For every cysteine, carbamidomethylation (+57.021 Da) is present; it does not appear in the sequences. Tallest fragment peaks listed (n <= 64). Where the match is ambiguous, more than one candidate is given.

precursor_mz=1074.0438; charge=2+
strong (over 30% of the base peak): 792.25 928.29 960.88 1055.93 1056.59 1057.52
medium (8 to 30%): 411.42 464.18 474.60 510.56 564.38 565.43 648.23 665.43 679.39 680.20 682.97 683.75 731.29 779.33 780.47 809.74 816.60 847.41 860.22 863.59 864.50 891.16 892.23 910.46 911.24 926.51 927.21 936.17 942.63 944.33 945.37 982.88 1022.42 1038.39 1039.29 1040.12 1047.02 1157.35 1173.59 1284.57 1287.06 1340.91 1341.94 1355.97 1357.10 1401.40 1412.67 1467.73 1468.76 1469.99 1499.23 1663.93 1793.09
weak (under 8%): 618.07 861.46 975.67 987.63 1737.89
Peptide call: ILQEN[+0.9840]FDNVPIALDTANMK
Estimated confidence: 50%
Other candidates: LLQEN[+0.9840]FDNVPIALDTANMK [50%]
Leucine and isoleucine cannot be told apart here.
Observed mass: 2146.073 Da
Assignments for the first candidate: y5 = 564.38; y6 = 679.39; y7 = 792.25; y8 = 863.59; y8 13C = 864.50; y17^2 = 960.88; b8 = 975.67; b9-H2O or y10-NH3 = 1056.59; b11 = 1284.57; b13 = 1468.76; y15 = 1663.93; b16-H2O = 1737.89; y16 = 1793.09

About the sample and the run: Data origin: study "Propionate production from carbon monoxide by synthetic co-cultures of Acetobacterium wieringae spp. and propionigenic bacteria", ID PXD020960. The study's record names Acetobacterium wieringae and Anaerotignum neopropionicum DSM 3847. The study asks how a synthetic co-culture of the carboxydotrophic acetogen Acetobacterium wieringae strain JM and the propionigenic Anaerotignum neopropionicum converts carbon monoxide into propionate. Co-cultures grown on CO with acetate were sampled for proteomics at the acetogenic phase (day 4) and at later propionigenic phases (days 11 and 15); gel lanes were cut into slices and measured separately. Conditions of this sample: strain: Acetobacterium wieringae strain JM + Anaerotignum neopropionicum DSM 3847; material: cell pellet; treatment: carbon monoxide with 20 mM acetate; medium: basal medium with 1 mM formate, 0.1 g/L yeast extract, 20 mM acetate, CO/N2/CO2 (50:30:20) headspace; time: day 4; extract: SDS lysate, in-gel trypsin digest; fraction: gel slice 1. Proteins were proteolysed with trypsin. Measured on LTQ Orbitrap (CID). Fragment masses are of low resolution, good to about 0.5 m/z.